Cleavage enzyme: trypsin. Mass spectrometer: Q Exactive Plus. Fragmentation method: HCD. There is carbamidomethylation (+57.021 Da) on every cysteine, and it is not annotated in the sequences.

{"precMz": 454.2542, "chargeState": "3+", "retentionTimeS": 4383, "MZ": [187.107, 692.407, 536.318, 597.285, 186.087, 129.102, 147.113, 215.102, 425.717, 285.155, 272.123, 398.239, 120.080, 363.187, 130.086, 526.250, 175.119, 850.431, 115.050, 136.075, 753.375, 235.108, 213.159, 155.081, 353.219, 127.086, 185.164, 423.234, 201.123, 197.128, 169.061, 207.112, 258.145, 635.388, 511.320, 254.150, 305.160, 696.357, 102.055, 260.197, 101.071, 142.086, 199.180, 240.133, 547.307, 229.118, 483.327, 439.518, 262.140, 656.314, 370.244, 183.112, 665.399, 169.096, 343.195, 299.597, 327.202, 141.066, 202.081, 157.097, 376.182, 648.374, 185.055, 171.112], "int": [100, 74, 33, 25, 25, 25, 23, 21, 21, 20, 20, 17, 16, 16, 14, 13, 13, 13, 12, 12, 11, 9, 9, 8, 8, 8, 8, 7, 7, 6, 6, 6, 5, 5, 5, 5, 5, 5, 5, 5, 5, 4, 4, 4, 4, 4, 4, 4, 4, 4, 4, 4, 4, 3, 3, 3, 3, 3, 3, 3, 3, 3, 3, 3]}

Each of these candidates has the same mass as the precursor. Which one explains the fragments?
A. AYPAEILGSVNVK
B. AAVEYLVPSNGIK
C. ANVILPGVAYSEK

Best fit: C
b and y ions matched to peaks: 2 for A, 2 for B and 13 for C.

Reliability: high, 99%
Interpreted peaks: 102.055 immonium E; 129.102 y1-H2O; 130.086 y1-NH3; 136.075 immonium Y; 147.113 y1; 169.061 b2-NH3; 186.087 b2; 254.150 internal-PGV; 258.145 y2-H2O; 285.155 b3; 327.202 internal-NVI; 363.187 y3; 370.244 a4; 398.239 b4; 425.717 y8++; 483.327 a5; 511.320 b5; 526.250 y4; 597.285 y5; 648.374 b7-NH3; 665.399 b7; 696.357 y6; 753.375 y7; 850.431 y8
Apparently also in the isolation window: DVGVLTFR (2+, m/z 453.76): 175.119 y1; 215.102 b2; 272.123 b3; 423.234 y3; 536.318 y4; 635.388 y5; 692.407 y6